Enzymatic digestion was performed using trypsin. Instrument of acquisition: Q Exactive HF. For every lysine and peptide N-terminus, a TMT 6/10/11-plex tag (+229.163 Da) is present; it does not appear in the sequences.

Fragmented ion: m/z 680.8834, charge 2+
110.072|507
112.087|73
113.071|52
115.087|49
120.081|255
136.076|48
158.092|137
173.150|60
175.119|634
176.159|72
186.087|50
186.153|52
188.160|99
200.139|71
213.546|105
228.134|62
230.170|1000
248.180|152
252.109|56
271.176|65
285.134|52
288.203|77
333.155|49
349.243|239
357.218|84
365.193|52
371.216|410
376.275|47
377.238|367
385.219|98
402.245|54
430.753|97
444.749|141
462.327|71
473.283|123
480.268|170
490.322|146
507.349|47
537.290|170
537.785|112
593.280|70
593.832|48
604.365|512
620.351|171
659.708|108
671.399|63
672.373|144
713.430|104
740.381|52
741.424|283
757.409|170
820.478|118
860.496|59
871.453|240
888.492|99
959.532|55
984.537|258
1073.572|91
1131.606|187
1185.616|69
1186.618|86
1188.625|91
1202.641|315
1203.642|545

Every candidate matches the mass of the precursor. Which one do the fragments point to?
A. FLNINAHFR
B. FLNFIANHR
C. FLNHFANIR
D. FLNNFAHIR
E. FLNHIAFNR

Best fit: C

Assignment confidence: very high
Ion assignments:
- 175.119: y(1)
- 288.203: y(2)
- 402.245: y(3)
- 473.283: y(4)
- 620.351: y(5)
- 757.409: y(6)
- 871.453: y(7)
- 984.537: y(8)
- 377.238: b(1)
- 490.322: b(2)
- 604.365: b(3)
- 741.424: b(4)
- 371.216: b(4)++
- 888.492: b(5)
- 444.749: b(5)++
- 959.532: b(6)
- 480.268: b(6)++
- 1073.572: b(7)
- 537.290: b(7)++
- 593.832: b(8)++
- 158.092: y(1)-NH3
- 271.176: y(2)-NH3
- 385.219: y(3)-NH3
- 740.381: y(6)-NH3
- 349.243: a(1)
- 462.327: a(2)
- 713.430: a(4)
- 860.496: a(5)
- 672.373: prec-NH3++
- 186.087: int AN
- 200.139: int LN-CO
- 228.134: int LN
- 252.109: int NH
- 285.134: int HF
- 333.155: int FAN
- 365.193: int LNH
- 110.072: imm. H
- 112.087: imm. R-NH3
- 120.081: imm. F
- 230.170: cleaved tag